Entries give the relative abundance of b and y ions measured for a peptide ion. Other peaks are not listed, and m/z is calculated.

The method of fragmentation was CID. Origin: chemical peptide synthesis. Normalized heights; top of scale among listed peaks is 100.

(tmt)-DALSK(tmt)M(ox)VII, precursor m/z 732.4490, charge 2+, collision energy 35
345.197 9 b1
416.234 4 b2
487.308 8 b5²⁺
529.318 14 b3
560.825 13 b6²⁺
610.360 52 b7²⁺
616.350 3 b4
666.902 100 b8²⁺
848.548 2 y5
935.580 6 y6
973.608 1 b5
1048.664 3 y7
1119.701 7 y8
1120.644 4 b6

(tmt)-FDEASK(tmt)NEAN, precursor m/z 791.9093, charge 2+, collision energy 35
377.239 10 b1
492.266 60 b2
546.280 5 y8²⁺
568.821 10 b6²⁺
603.794 5 y9²⁺
621.308 21 b3
625.843 24 b7²⁺
690.364 100 b8²⁺
692.345 17 b4
725.883 100 b9²⁺
779.377 5 b5
891.473 7 y6
962.510 14 y7
1091.553 33 y8
1206.580 10 y9

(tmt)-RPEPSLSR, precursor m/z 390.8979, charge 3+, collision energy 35
175.119 10 y1
193.639 6 b1²⁺
242.166 5 b2²⁺
262.151 4 y2
280.164 10 y5²⁺
306.687 100 b3²⁺
344.685 9 y6²⁺
355.213 3 b4²⁺
375.235 14 y3
386.271 1 b1
398.729 5 b5²⁺
455.271 17 b6²⁺
462.267 14 y4
483.324 4 b2
498.787 35 b7²⁺
559.320 70 y5
785.415 4 y7

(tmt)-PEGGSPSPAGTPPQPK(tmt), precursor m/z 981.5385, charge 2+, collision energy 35
376.276 5 y1
456.266 11 b2
473.328 51 y2
513.287 3 b3
570.308 6 b4
601.387 6 y3
657.341 23 b5
698.440 10 y4
754.393 1 b6
795.493 100 y5
841.425 20 b7
896.540 5 y6
953.562 8 y7
1009.515 11 b9
1066.537 10 b10
1121.652 16 y9
1167.584 63 b11
1208.684 1 y10
1264.637 2 b12
1305.736 17 y11
1392.768 2 y12
1449.790 1 y13
1489.748 25 b14
1506.811 5 y14

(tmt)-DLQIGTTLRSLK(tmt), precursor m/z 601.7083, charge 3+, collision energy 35
188.642 2 y1²⁺
345.197 33 b1
366.750 2 y4²⁺
376.276 47 y1
423.292 6 y5²⁺
458.281 13 b2
473.816 7 y6²⁺
489.360 26 y2
524.340 7 y7²⁺
552.851 15 y8²⁺
576.392 57 y3
586.340 47 b3
609.393 11 y9²⁺
614.367 19 b9²⁺
657.883 7 b10²⁺
673.422 21 y10²⁺
699.424 23 b4
714.425 16 b11²⁺
729.964 100 y11²⁺
732.493 3 y4
756.445 16 b5
845.577 3 y5
857.493 8 b6
946.625 1 y6
958.541 6 b7
1047.672 11 y7
1071.625 3 b8
1104.694 3 y8
1217.778 1 y9

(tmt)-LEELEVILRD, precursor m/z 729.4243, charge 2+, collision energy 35
290.146 3 y2
343.254 20 b1
403.230 4 y3
472.297 21 b2
516.314 5 y4
601.339 30 b3
615.382 39 y5
662.906 100 b9²⁺
714.424 15 b4
744.425 9 y6
843.466 71 b5
857.509 27 y7
942.535 55 b6
986.552 27 y8
1055.619 40 b7
1115.594 31 y9
1168.703 10 b8

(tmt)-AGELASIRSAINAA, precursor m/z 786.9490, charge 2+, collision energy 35
301.207 8 b1
358.229 5 b2
388.219 2 y4
459.256 8 y5
487.271 29 b3
514.309 14 b8²⁺
543.817 6 y11²⁺
546.288 2 y6
557.825 7 b9²⁺
593.343 13 b10²⁺
600.355 21 b4
636.849 5 y13²⁺
649.885 21 b11²⁺
671.393 32 b5
702.389 10 y7
706.907 67 b12²⁺
742.425 100 b13²⁺
758.425 18 b6
815.473 5 y8
871.509 11 b7
902.505 16 y9
973.543 23 y10
1027.610 3 b8
1086.627 31 y11
1114.642 2 b9
1185.679 3 b10
1215.669 3 y12
1272.691 23 y13
1298.763 4 b11

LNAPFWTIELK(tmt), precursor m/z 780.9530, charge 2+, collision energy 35
376.276 76 y1
489.360 35 y2
543.293 6 b5
618.402 65 y3
631.871 100 y8²⁺
667.390 47 y9²⁺
724.411 6 y10²⁺
729.372 18 b6
731.486 53 y4
830.420 18 b7
832.534 47 y5
943.504 29 b8
1018.613 18 y6
1072.546 18 b9
1185.630 29 b10
1262.735 24 y8
1333.772 12 y9

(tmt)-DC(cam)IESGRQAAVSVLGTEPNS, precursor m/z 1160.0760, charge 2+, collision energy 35
345.197 3 b1
505.228 3 b2
604.257 1 y6
618.312 3 b3
659.325 4 b10²⁺
708.859 7 b11²⁺
717.341 4 y7
743.386 4 y15²⁺
747.354 11 b4
752.375 10 b12²⁺
786.902 1 y16²⁺
801.909 10 b13²⁺
816.410 1 y8
834.386 3 b5
858.451 25 b14²⁺
886.962 12 b15²⁺
891.408 2 b6
903.442 2 y9
937.486 12 b16²⁺
987.981 14 y19²⁺
1002.510 100 y10
1047.509 4 b7
1050.533 3 b18²⁺
1073.547 1 y11
1107.555 14 b19²⁺
1175.568 2 b8
1246.605 6 b9
1317.642 7 b10
1416.710 21 b11
1428.744 2 y14
1485.766 5 y15
1503.742 4 b12
1572.798 10 y16
1602.811 11 b13
1701.840 3 y17
1715.895 11 b14
1772.916 2 b15
1814.924 1 y18
1873.964 3 b16
1974.955 5 y19

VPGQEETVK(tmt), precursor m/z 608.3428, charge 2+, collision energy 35
197.128 1 b2
254.150 2 b3
353.221 1 y4²⁺
376.276 64 y1
382.208 7 b4
475.344 25 y2
481.771 4 y6²⁺
510.282 3 y7²⁺
511.251 10 b5
558.809 100 y8²⁺
576.392 67 y3
640.294 7 b6
705.434 35 y4
741.341 10 b7
834.477 38 y5
840.410 10 b8
962.536 3 y6
1019.557 18 y7

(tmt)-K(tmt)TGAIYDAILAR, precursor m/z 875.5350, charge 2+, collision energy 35
359.240 2 y3
472.324 2 y4
543.361 78 y5
546.845 3 b6²⁺
587.428 15 b1
604.358 24 b7²⁺
639.877 40 b8²⁺
658.388 3 y6
688.476 4 b2
696.419 27 b9²⁺
745.497 2 b3
752.961 16 b10²⁺
788.479 13 b11²⁺
816.534 9 b4
821.452 100 y7
929.618 7 b5
934.536 3 y8
1005.573 2 y9
1062.594 9 y10
1092.682 4 b6
1163.642 21 y11
1207.709 76 b7
1278.746 4 b8
1391.830 6 b9
1504.914 6 b10
1575.951 12 b11

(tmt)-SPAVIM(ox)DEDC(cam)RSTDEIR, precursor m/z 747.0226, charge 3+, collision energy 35
288.203 44 y2
417.246 44 y3
518.746 100 y8²⁺
576.259 11 y9²⁺
640.780 56 y10²⁺
697.445 11 b5
720.352 44 y6
911.911 78 b14²⁺
913.406 33 y15²⁺
959.507 11 b7
961.933 22 y16²⁺
976.432 78 b15²⁺
1032.974 11 b16²⁺
1203.576 22 b9

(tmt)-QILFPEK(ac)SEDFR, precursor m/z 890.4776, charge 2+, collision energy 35
322.187 57 y2
358.229 40 b1
437.214 6 y3
471.313 48 b2
476.722 6 y7²⁺
566.257 1 y4
584.397 78 b3
653.289 5 y5
655.325 1 y10²⁺
711.867 3 y11²⁺
729.888 2 b10²⁺
731.465 96 b4
823.394 27 y6
828.518 2 b5
952.437 3 y7
957.561 16 b6
1049.490 100 y8
1127.666 8 b7
1196.558 57 y9
1214.698 4 b8
1309.642 44 y10
1343.741 8 b9
1422.726 33 y11
1458.768 70 b10
1605.836 6 b11

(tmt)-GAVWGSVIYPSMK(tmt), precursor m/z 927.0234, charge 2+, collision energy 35
287.192 4 b1
358.229 16 b2
376.276 25 y1
457.297 29 b3
507.316 9 y2
533.812 2 y7²⁺
577.328 1 y8²⁺
594.348 5 y3
643.377 18 b4
691.401 100 y4
698.878 1 y10²⁺
700.398 15 b5
748.413 1 y11²⁺
783.931 3 y12²⁺
787.430 30 b6
854.464 64 y5
886.498 43 b7
967.548 35 y6
999.582 59 b8
1066.617 12 y7
1153.649 11 y8
1162.646 49 b9
1210.670 29 y9
1346.731 3 b11
1396.750 23 y10
1477.771 6 b12
1495.818 7 y11
1566.855 1 y12